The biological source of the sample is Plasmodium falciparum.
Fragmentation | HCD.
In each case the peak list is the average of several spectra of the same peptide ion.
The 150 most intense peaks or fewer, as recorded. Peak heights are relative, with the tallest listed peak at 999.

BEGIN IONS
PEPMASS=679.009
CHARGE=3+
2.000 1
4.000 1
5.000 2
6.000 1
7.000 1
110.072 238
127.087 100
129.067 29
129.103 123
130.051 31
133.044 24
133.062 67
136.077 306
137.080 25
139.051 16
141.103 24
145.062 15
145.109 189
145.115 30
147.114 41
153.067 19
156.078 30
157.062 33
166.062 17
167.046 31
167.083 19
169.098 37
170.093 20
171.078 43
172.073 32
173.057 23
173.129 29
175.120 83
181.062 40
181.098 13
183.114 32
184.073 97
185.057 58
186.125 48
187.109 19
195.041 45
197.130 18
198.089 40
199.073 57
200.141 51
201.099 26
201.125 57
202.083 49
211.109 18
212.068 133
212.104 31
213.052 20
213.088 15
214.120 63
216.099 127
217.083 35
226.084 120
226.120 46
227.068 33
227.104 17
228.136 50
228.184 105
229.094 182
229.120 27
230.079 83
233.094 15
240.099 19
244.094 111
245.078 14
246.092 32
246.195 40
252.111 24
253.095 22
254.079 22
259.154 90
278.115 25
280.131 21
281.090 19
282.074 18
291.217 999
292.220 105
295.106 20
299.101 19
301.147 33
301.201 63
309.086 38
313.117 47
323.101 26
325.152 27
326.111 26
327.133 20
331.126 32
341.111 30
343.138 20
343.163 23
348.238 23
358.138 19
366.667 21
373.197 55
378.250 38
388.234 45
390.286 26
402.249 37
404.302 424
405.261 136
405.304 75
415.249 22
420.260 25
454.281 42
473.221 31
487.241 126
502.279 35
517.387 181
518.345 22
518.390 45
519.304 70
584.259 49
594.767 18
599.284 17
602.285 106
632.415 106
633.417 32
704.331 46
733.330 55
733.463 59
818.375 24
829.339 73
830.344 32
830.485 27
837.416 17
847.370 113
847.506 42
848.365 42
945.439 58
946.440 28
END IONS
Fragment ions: whole tag (145.109); b(1) (259.154); y(1) (291.217); y(1) 13C (292.220); internal NTD-18 (313.117); internal VNE-18 (325.152); internal NTD (331.126); internal NNN (343.138); internal VNE (343.163); internal NEN (358.138); b(2) (373.197); y(2) (404.302); y(2) 13C (405.304); y(6)-18^2 (415.249); b(3) (487.241); y(3) (517.387); y(3) 13C (518.390); b(4)-17 (584.259); y(4) (632.415); y(4) 13C (633.417); y(5) (733.463); b(6)-17 (829.339); b(6)-17 13C (830.344); y(6)-17 (830.485); y(6) (847.506); b(7) (945.439); b(7) 13C (946.440)
Peptide: (itraq4)-NNNNMNVNENTDIIK(itraq4)
Confidence: secure, 99%
Modifications: an iTRAQ 4-plex tag on the N-terminus and an iTRAQ 4-plex tag on K15; Molecular formula: C77[13C]6H139N25[15N]2O30S